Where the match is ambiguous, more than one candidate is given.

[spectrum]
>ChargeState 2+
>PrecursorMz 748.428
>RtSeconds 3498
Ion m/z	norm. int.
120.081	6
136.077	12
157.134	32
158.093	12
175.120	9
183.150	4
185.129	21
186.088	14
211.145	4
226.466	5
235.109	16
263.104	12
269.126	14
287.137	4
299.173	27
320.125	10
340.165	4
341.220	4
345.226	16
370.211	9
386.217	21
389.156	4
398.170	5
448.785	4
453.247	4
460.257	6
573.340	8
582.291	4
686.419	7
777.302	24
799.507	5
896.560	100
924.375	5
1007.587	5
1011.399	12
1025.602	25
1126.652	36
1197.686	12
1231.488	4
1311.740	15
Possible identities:
- AINATEPLLLDAVR (prob. 99%)
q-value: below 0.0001
Measured neutral mass: 1494.841 Da
Residues the ladder does not order: A1-I2, A12-V13
Explained peaks:
896.560 y8
1126.652 y10
157.134 a2
299.173 b3
1025.602 y9
185.129 b2
345.226 y3
1311.740 y12
269.126 int NAT-H2O
186.088 int NA
158.093 y1-NH3
1197.686 y11
370.211 b4
175.120 y1
573.340 y5
686.419 y6
460.257 y4
1007.587 y9-H2O
799.507 y7
183.150 int PL-CO
448.785 y8 2+
287.137 int NAT
453.247 b5-H2O
211.145 int PL
582.291 b6-H2O

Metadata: Digested with trypsin. Fragmentation: HCD.